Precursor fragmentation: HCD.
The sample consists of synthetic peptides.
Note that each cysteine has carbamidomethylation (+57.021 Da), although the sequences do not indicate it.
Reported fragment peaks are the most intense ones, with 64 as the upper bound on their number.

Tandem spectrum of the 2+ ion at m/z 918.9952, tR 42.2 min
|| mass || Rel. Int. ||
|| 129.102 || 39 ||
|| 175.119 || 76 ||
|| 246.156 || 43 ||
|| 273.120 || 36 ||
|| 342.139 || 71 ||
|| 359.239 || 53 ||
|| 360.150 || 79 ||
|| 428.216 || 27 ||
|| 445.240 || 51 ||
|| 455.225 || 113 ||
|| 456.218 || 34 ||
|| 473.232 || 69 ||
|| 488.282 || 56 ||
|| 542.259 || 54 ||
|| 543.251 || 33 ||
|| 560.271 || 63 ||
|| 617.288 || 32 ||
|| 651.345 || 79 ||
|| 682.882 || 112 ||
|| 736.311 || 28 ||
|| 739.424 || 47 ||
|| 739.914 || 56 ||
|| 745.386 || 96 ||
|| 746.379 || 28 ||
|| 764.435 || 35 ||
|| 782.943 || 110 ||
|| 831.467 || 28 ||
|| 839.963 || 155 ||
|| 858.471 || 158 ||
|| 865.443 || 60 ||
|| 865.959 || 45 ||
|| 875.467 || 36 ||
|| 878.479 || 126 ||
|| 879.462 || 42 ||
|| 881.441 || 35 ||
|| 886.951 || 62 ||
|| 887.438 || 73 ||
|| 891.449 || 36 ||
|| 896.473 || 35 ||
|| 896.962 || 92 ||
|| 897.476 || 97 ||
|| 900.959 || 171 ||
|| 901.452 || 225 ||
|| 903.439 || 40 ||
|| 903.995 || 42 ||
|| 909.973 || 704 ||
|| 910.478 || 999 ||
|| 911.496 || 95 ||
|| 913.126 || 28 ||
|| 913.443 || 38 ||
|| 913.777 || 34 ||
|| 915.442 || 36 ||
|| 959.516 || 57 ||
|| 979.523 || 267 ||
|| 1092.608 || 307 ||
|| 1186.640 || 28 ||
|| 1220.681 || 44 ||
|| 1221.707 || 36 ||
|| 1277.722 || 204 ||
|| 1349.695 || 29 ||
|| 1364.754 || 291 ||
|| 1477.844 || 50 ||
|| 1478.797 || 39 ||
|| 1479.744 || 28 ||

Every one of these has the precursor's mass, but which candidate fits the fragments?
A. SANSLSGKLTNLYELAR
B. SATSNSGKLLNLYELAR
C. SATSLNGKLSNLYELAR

Choice A, SANSLSGKLTNLYELAR.

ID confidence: 99%
Labelled peaks:
* 175.119 = y(1)
* 246.156 = y(2)
* 273.120 = b(3)
* 342.139 = b(4)-H2O
* 359.239 = y(3)
* 360.150 = b(4)
* 445.240 = a(5)
* 455.225 = b(5)-H2O
* 473.232 = b(5)
* 488.282 = y(4)
* 542.259 = b(6)-H2O
* 560.271 = b(6)
* 617.288 = b(7)
* 651.345 = y(5)
* 682.882 = y(12)++
* 739.424 = y(13)++
* 745.386 = b(8)
* 764.435 = y(6)
* 782.943 = y(14)++
* 839.963 = y(15)++
* 858.471 = b(9)
* 875.467 = y(16)++
* 878.479 = y(7)
* 910.478 = parent-NH3++
* 959.516 = b(10)
* 979.523 = y(8)
* 1092.608 = y(9)
* 1186.640 = b(12)
* 1277.722 = y(11)
* 1349.695 = b(13)
* 1364.754 = y(12)
* 1477.844 = y(13)